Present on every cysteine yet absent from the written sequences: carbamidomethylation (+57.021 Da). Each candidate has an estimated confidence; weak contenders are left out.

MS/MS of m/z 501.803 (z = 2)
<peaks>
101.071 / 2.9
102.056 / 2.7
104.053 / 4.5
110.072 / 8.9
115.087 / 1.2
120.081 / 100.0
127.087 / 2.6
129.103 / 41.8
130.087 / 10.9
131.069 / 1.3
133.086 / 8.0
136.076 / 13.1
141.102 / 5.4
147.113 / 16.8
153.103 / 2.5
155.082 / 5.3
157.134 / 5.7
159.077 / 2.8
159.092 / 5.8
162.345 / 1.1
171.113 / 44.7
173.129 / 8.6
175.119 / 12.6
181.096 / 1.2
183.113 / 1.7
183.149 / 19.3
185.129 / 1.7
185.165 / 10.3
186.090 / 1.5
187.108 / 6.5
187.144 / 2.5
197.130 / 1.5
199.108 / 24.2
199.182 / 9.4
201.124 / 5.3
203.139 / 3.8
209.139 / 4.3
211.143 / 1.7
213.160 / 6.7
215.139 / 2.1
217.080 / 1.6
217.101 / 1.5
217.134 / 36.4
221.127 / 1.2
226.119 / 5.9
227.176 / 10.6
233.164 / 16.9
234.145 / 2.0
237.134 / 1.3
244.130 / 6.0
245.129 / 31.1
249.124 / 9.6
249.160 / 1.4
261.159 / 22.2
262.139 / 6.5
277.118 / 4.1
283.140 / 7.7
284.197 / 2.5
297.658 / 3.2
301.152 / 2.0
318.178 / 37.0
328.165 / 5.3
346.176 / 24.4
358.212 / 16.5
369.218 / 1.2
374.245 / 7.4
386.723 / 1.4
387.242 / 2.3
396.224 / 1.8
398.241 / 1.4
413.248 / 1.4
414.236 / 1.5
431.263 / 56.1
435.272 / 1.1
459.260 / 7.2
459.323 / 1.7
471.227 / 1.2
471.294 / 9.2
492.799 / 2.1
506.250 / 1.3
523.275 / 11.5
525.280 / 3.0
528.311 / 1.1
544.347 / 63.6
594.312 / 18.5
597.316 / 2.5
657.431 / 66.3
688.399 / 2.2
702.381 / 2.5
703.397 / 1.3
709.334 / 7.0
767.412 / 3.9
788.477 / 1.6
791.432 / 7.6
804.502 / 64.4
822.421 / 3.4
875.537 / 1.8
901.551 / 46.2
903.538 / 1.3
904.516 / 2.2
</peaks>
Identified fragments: y1 (147.113) | y2 (261.159) | y3 (318.178) | y4 (431.263) | y5 (544.347) | y6 (657.431) | y7 (804.502) | y8 (901.551) | b2 (199.108) | b3 (346.176) | b4 (459.260) | y1-H2O (129.103) | y1-NH3 (130.087) | y2-NH3 (244.130) | y3-NH3 (301.152) | y4-H2O (413.248) | y4-NH3 (414.236) | b2-H2O (181.096) | b3-H2O (328.165) | a2 (171.113) | prec-H2O 2+ (492.799) | internal II-CO (199.182) | internal PF-CO (217.134) | internal II (227.176) | internal PF (245.129) | internal ILG (284.197) | internal PFI (358.212) | internal FII (374.245) | internal ILGN (398.241) | internal PFII (471.294) | immonium F (120.081)
Proposed sequence: TPFIILGNK, probability 99%
Calculated monoisotopic mass: 1001.5910 Da
Share of listed intensity explained: 71%
Cleavages seen: 8 of 8
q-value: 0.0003
Protein match: ADP-ribosylation factor, putative (Tb05.26C7.80, Q57X54)
Measured neutral mass: 1001.591 Da
Order not shown by the fragments: none

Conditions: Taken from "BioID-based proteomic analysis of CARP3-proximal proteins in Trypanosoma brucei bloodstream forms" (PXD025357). Species: Trypanosoma brucei. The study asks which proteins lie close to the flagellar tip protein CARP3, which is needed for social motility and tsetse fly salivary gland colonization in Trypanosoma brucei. Experimental condition: material: cells; time: bloodstream form. Digestion: trypsin. Mass spectrometer: Q Exactive. The software merged each recognised isotope cluster into one peak at charge 1.